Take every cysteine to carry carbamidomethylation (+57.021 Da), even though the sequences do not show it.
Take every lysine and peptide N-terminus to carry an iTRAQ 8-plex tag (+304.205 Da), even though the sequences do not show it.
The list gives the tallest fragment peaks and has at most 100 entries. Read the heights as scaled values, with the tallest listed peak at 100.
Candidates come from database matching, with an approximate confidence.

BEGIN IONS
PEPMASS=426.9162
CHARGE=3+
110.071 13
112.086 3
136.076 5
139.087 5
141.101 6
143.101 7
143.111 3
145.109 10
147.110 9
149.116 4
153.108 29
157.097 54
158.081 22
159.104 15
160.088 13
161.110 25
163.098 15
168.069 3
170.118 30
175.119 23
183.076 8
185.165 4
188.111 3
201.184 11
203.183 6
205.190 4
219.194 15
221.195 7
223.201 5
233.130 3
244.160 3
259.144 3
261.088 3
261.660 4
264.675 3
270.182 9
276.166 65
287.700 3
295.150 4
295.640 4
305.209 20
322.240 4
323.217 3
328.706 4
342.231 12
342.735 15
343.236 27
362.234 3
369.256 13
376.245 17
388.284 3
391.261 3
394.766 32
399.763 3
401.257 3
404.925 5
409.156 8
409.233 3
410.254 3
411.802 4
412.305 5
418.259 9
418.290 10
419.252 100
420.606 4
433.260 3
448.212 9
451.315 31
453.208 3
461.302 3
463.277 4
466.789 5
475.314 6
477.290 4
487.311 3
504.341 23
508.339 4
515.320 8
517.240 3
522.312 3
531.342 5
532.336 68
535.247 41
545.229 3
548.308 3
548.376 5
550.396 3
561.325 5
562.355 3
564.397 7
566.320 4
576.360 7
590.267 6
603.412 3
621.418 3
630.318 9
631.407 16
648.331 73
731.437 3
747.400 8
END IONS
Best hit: NIVDASSLR
Est. probability: 0.75
Alternatives: none
Interpreted peaks: {"112.09": "imm(R-NH3)", "175.12": "y1", "391.26": "a1", "419.25": "b1", "504.34": "a2", "532.34": "b2", "603.41": "a3", "630.32": "y6-H2O", "631.41": "b3", "648.33": "y6", "747.40": "y7"}

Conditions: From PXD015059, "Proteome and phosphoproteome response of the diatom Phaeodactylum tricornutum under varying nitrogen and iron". The sample was prepared from Phaeodactylum tricornutum. The diatom Phaeodactylum tricornutum was grown under varying iron levels over a diel cycle, or under short-term nitrogen changes with different nitrogen sources. The proteome and phosphoproteome were profiled with iTRAQ labelling to find phosphorylation changes tied to nutrient status. Experimental condition: material: cells. Cleaved with trypsin. Acquisition was done on LTQ Orbitrap Velos.